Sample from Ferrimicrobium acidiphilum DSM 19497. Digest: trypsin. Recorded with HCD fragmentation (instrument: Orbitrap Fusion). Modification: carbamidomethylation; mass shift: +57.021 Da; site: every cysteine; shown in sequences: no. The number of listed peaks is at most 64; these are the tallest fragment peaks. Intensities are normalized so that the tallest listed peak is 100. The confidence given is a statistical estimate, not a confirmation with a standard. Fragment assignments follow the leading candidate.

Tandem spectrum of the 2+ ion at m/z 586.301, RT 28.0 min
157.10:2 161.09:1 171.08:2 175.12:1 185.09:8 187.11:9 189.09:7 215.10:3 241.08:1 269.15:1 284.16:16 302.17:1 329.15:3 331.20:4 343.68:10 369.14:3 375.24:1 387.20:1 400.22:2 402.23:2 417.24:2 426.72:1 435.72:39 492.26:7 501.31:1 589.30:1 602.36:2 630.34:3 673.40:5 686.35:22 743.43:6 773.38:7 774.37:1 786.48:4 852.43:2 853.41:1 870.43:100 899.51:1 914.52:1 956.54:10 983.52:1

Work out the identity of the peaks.
157.10 internal PS-CO, 161.09 a2, 171.08 b2-H2O, 175.12 y1, 185.09 internal PS, 189.09 b2, 284.16 b3-H2O, 302.17 b3, 343.68 y6++, 387.20 y7++, 400.22 y3-NH3, 417.24 y3, 426.72 y8-H2O++, 435.72 y8++, 492.26 y9++, 589.30 y5, 686.35 y6, 773.38 y7, 852.43 y8-H2O, 853.41 y8-NH3, 870.43 y8, 983.52 y9

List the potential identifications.
TSIPSPGDLER
ID confidence: 0.99
Apparently also in the isolation window: DVGGVIQVAPSK/2 at m/z 585.33, with 215.10 b2, 329.15 b4, 331.20 y3, 402.23 y4, 501.31 y5